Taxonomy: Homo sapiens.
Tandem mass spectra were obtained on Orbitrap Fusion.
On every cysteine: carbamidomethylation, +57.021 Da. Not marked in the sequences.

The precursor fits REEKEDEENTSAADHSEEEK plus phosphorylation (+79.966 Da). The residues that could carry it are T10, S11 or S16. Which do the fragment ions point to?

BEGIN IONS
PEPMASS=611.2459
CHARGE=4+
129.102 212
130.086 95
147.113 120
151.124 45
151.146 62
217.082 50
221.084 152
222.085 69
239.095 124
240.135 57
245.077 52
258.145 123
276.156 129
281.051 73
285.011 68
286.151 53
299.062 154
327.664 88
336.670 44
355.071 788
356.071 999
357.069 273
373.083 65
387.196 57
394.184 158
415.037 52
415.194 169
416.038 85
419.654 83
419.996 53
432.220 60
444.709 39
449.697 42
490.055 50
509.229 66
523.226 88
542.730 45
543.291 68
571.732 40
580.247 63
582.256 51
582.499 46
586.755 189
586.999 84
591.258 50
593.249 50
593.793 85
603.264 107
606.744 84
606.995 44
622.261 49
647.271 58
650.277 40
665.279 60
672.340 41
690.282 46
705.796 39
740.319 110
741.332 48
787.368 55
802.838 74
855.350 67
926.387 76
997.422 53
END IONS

ion(s): y6(2+) at 419.654 and b14(2+) at 802.838 | fits: S16 | does not fit: S11. Judged by y6(2+) at 419.654 and b14(2+) at 802.838, the fit is to S16 and not to T10. The modification lies on S16, hence REEKEDEENTSAADHS[Phospho]EEEK.

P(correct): 99%
Fragment assignments: y1 = 147.113; y2 = 276.156; y6(2+) = 419.654; b2 = 286.151; b3 = 415.194; b4 = 543.291; b5 = 672.340; b5(2+) = 336.670; b6 = 787.368; b6(2+) = 394.184; b8(2+) = 523.226; b9(2+) = 580.247; b14(2+) = 802.838; y1-18 = 129.102; y1-17 = 130.086; y2-18 = 258.145; y5-98 = 603.264; y6-98 = 740.319; y7-98 = 855.350; y8-98 = 926.387; y9-98 = 997.422; y10-98(2+) = 542.730; y11-98(2+) = 593.249; y12-98(2+) = 650.277; b5-18(2+) = 327.664; b7-18(2+) = 449.697; b9-17(2+) = 571.732; b10-17(2+) = 622.261; b11-18(2+) = 665.279; a3 = 387.196; prec-98(4+) = 586.755; prec-18(4+) = 606.744; prec-17(4+) = 606.995; prec-98(4+) 13C = 586.999; y6-98 13C = 741.332